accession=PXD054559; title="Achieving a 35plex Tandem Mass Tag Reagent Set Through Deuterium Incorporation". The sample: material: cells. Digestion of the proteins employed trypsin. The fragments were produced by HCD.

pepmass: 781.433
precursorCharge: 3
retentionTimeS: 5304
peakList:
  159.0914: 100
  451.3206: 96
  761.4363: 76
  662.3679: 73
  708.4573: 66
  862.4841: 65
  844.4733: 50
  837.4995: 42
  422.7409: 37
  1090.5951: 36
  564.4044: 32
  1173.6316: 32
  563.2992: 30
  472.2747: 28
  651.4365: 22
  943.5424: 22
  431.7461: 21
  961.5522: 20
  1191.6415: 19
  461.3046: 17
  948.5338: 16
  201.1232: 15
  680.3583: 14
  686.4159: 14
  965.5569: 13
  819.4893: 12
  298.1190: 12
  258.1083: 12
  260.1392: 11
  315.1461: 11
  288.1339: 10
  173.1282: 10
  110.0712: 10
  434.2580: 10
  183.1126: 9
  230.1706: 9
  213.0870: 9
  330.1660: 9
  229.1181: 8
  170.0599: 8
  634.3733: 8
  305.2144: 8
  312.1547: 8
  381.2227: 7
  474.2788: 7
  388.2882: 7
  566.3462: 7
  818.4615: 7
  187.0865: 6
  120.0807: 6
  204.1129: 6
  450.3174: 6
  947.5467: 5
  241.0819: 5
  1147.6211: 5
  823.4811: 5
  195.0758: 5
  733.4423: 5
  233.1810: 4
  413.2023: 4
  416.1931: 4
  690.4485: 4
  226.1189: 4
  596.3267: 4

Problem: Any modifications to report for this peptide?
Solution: Yes. Mods: a TMTpro tag on the N-terminus and a TMTpro tag on K15.

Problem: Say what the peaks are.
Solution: 159.0914: Imm-W, 173.1282: VT-28 internal, 183.1126: VT-18 internal, 201.1232: VT internal, 229.1181: EV internal, 258.1083: QE internal, 260.1392: TW-28 internal, 288.1339: TW internal, 305.2144: whole tag, 312.1547: TVE-18 internal, 315.1461: WQ internal, 330.1660: TVE internal, 416.1931: TWQ internal, 434.2580: b1, 451.3206: y1, 474.2788: y6-18^2, 563.2992: b2, 564.4044: y2, 634.3733: a3, 651.4365: y3, 662.3679: b3, 690.4485: y4-18, 708.4573: y4, 733.4423: a4, 761.4363: b4, 819.4893: y5-18, 837.4995: y5, 844.4733: b5-18, 862.4841: b5, 943.5424: b6-18, 947.5467: y6-18, 948.5338: y6-17, 961.5522: b6, 965.5569: y6, 1090.5951: b7, 1173.6316: b8-18, 1191.6415: b8

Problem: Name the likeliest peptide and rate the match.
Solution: (+304.21)-EEVVTVETWQEGSLK(+304.21)
Conf.: confident

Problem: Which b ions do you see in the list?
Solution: b1, b2, b3, b4, b5, b6, b7 and b8.

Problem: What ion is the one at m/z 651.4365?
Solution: The peak at m/z 651.4365 comes from y3, that is, the last 3 residues (SLK), charge 1+.